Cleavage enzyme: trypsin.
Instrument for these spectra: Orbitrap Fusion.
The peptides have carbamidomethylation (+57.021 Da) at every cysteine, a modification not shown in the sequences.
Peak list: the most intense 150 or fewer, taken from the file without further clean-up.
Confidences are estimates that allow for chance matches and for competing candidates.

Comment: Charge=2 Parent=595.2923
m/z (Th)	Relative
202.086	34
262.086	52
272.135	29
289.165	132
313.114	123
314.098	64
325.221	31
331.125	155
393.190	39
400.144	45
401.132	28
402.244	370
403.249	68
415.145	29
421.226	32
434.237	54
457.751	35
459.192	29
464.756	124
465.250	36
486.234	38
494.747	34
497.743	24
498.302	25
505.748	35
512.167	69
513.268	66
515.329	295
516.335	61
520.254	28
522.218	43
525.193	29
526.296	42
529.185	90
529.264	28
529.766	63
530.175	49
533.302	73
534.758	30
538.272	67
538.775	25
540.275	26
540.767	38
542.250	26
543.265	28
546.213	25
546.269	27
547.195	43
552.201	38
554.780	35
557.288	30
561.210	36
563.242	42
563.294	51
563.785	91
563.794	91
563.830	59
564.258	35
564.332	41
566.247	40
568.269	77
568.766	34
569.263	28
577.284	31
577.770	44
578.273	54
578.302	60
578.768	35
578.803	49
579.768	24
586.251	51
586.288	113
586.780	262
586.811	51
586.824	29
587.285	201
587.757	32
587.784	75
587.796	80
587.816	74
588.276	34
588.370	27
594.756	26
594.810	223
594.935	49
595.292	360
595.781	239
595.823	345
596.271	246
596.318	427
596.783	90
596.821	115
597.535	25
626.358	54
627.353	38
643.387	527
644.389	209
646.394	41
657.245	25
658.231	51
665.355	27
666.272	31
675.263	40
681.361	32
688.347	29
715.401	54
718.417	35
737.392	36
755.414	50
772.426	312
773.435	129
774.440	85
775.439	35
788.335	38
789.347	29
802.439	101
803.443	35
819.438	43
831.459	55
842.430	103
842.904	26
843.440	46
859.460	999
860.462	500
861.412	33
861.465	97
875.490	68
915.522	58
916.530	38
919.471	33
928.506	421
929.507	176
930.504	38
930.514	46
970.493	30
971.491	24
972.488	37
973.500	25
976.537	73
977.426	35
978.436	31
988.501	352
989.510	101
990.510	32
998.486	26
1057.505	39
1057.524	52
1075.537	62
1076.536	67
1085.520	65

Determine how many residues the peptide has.
A total of 10 residues.

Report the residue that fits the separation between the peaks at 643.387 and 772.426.
The difference is 129.039, which corresponds to glutamate (E), residue mass 129.043.

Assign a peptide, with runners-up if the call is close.
NSESEQILNR
Match probability: 0.99

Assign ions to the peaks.
289.165 y2; 402.244 y3; 515.329 y4; 643.387 y5; 772.426 y6; 859.460 y7; 988.501 y8; 494.747 y8++; 1075.537 y9; 538.272 y9++; 331.125 b3; 547.195 b5; 675.263 b6; 788.335 b7; 272.135 y2-NH3; 498.302 y4-NH3; 626.358 y5-NH3; 755.414 y6-NH3; 842.430 y7-NH3; 421.226 y7-H2O++; 970.493 y8-H2O; 486.234 y8-NH3++; 1057.524 y9-H2O; 529.264 y9-H2O++; 529.766 y9-NH3++; 313.114 b3-H2O; 314.098 b3-NH3; 400.144 b4-H2O; 401.132 b4-NH3; 529.185 b5-H2O; 530.175 b5-NH3; 657.245 b6-H2O; 658.231 b6-NH3; 586.288 prec-H2O++; 586.780 prec-NH3++; 595.292 prec++; 403.249 y3 13C; 516.335 y4 13C; 538.775 y9++ 13C; 587.285 prec-NH3++ 13C; 587.784 prec-NH3++ 13C2; 644.389 y5 13C; 773.435 y6 13C; 774.440 y6 13C2; 775.439 y6 13C3; 843.440 y7-NH3 13C; 860.462 y7 13C; 861.465 y7 13C2; 971.491 y8-H2O 13C; 989.510 y8 13C; 990.510 y8 13C2; 1076.536 y9 13C

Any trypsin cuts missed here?
There are none.

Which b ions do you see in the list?
b3, b5, b6 and b7.

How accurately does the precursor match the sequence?
Calculated m/z 595.2940 implies an error of -2.9 ppm.